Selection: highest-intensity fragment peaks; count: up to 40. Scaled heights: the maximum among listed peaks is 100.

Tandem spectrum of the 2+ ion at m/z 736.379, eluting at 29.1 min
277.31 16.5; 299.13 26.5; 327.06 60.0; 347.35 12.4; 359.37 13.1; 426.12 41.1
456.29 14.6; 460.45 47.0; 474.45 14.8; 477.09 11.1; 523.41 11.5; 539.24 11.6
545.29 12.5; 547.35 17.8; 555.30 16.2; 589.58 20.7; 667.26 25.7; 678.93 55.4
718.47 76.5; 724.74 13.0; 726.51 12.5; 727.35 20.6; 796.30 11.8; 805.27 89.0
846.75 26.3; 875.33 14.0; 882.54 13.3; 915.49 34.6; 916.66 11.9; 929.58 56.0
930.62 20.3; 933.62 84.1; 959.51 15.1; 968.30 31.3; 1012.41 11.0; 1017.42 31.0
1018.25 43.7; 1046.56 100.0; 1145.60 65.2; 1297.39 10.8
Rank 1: YYVIQSEETLAR (confident, 99%)
PTMs: none
Elemental formula: C66H102N16O22
Bonds covered: 9 of 11
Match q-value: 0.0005
Source protein: Malonic semialdehyde reductase RutE (rutE, A0A1F2PNS7)
Protein positions: 48-59
Species: Acetobacterium wieringae
Precursor neutral mass: 1470.743 Da
Stretches of unproven order: L10-A11
Peak assignments:
277.31 16.5 ?; 299.13 26.5 a2; 327.06 60.0 b2; 347.35 12.4 ?; 359.37 13.1 y3; 426.12 41.1 b3
456.29 14.6 ?; 460.45 47.0 y4; 474.45 14.8 ?; 477.09 11.1 ?; 523.41 11.5 ?; 539.24 11.6 b4
545.29 12.5 ?; 547.35 17.8 ?; 555.30 16.2 ?; 589.58 20.7 y5; 667.26 25.7 b5; 678.93 55.4 ?
718.47 76.5 y6; 724.74 13.0 ?; 726.51 12.5 ?; 727.35 20.6 p-H2O^2; 796.30 11.8 ?; 805.27 89.0 y7
846.75 26.3 ?; 875.33 14.0 ?; 882.54 13.3 ?; 915.49 34.6 ?; 916.66 11.9 ?; 929.58 56.0 ?
930.62 20.3 ?; 933.62 84.1 y8; 959.51 15.1 ?; 968.30 31.3 ?; 1012.41 11.0 b8; 1017.42 31.0 ?
1018.25 43.7 ?; 1046.56 100.0 y9; 1145.60 65.2 y10; 1297.39 10.8 b11

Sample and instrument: Organisms in this study: Acetobacterium wieringae and Anaerotignum neopropionicum DSM 3847. Cell pellets lysed in SDS buffer with sonication; 60 µg protein run shortly on SDS-PAGE, lane cut into four slices, reduced, alkylated, in-gel trypsin digested, C18 cleanup; nanoLC C18 reversed phase, LTQ-Orbitrap XL positive mode, data-dependent CID MS/MS, label-free quantitation. The sample: strain: Acetobacterium wieringae strain JM + Anaerotignum neopropionicum DSM 3847; material: cell pellet; treatment: carbon monoxide with 20 mM acetate; medium: basal medium with 1 mM formate, 0.1 g/L yeast extract, 20 mM acetate, CO/N2/CO2 (50:30:20) headspace; time: day 15; extract: SDS lysate, in-gel trypsin digest; fraction: gel slice 3. Enzymatic digestion was performed using trypsin. Fragmented by CID. Fragment masses are of low resolution, good to about 0.5 m/z.